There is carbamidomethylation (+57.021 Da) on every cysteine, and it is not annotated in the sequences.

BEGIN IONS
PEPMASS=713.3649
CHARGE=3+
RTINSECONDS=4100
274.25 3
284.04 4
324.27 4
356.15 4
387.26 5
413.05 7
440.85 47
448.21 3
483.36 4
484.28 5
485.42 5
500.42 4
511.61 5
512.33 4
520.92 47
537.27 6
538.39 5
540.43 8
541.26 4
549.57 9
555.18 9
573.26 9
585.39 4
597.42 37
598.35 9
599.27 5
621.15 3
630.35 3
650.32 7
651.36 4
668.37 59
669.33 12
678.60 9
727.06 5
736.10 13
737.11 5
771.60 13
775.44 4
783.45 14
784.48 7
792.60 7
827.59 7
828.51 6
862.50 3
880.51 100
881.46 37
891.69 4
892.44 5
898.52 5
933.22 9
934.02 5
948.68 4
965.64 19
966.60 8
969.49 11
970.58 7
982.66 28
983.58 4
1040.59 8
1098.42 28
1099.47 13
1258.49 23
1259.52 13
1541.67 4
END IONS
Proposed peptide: ELLQALS[Formyl]DAECPDAPLLVR, probability 0.85; none of these, probability 0.15
Mods: formylation on S7; Formula: C92H152N24O32S; Calculated mass: 2137.0725 Da; Error: +0.2 ppm; Species: Trypanosoma cruzi; Neutral mass: 2137.073 Da; Order not fixed by the main ion series: E1-L2, L6-D8, P12-A14
Labelled peaks: y2 274.25, b3 356.15, y3 387.26, y8++ 440.85, y4-NH3 483.36, b4 484.28, y4 500.42, y9++ 520.92, b5-H2O 537.27, b10++ 549.57, b5 555.18, y10++ 585.39, y5 597.42, y5 13C 598.35, b6 or y6 668.37, y12++ or b12++ 678.60, y13++ or b13++ 736.10, b14++ 771.60, y7 or b7 783.45, y14++ 792.60, y8-H2O 862.50, y8 880.51, y8 13C 881.46, b8 898.52, b17++ 933.22, y17++ 948.68, b9 969.49, b9 13C 970.58, b18++ 982.66, y9 1040.59, b10 1098.42, b10 13C 1099.47, b11 1258.49, b11 13C 1259.52, b14 1541.67

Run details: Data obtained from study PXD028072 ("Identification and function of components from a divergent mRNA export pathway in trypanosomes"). This sample is of Trypanosoma cruzi Dm28c origin. Proteins were cut into peptides with trypsin. What were the spectra measured on? LTQ Orbitrap XL ETD. Fragment masses are of low resolution, good to about 0.5 m/z.